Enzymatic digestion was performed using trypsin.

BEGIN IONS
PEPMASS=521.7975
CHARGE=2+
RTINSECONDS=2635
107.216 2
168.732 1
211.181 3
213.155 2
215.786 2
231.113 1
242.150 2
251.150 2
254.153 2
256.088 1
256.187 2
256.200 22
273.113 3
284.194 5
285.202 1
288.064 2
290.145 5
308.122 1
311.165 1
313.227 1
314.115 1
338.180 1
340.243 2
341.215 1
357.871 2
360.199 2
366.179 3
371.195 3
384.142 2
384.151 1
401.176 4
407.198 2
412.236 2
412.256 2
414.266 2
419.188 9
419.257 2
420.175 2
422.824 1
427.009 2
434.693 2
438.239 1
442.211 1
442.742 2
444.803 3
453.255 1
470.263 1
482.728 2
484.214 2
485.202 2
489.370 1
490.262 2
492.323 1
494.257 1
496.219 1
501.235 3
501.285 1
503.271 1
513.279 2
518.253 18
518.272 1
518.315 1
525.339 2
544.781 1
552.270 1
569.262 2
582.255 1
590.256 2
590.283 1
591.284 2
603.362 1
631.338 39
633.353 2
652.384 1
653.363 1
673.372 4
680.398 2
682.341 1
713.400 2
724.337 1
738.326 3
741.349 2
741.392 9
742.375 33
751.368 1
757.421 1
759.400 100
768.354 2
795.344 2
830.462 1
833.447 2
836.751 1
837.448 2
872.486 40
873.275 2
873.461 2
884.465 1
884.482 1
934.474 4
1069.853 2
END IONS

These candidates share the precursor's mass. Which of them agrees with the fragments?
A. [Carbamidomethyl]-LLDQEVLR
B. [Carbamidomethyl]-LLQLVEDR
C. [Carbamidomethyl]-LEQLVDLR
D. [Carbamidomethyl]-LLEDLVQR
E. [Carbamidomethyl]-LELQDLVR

B - [Carbamidomethyl]-LLQLVEDR.

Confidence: very likely, 85%
Labelled peaks: 242.150 [int(LQ)], 256.200 [a2], 284.194 [b2], 290.145 [y2], 341.215 [int(QLV)], 371.195 [y6-18^2+], 401.176 [y3-18], 412.256 [b3], 419.188 [y3], 470.263 [int(QLVE)], 501.235 [y4-17], 513.279 [prec-17^2+], 518.253 [y4], 525.339 [b4], 631.338 [y5], 741.392 [y6-18], 742.375 [y6-17], 759.400 [y6], 872.486 [y7]